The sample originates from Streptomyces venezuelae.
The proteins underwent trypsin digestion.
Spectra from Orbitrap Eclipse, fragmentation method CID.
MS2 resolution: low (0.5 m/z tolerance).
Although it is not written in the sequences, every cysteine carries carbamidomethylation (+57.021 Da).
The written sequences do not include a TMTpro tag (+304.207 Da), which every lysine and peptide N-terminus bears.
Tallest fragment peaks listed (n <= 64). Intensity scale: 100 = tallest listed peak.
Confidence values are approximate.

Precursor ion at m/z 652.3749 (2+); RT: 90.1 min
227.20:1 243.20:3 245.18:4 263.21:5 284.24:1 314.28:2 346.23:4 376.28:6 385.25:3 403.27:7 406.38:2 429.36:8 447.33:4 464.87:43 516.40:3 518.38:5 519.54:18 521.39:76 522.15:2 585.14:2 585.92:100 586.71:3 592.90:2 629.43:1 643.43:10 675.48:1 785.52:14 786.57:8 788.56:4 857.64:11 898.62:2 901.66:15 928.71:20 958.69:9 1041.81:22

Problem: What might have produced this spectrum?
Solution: TLPGLAALED
Chance of being right: 99%

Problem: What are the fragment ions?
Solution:
| m/z | ion |
|---|---|
| 1041.81 | b8 |
| 928.71 | b7 |
| 519.54 | b2 |
| 785.52 | y8 |
| 857.64 | b6 |
| 643.43 | p-18^2 |
| 429.36 | y4-18 |
| 376.28 | y3 |
| 263.21 | y2 |
| 518.38 | y5 |
| 447.33 | y4 |
| 245.18 | y2-18 |
| 898.62 | y9 |
| 406.38 | b1 |

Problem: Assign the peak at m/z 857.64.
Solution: m/z 857.64 corresponds to b6, i.e. the first 6 residues (TLPGLA), charge 1+.

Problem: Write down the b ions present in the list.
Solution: b1, b2, b6, b7 and b8.

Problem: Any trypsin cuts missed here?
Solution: There are none.

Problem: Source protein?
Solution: Phosphoglycerate kinase (pgk, A0A5P2D7H6), residues 394 to 403.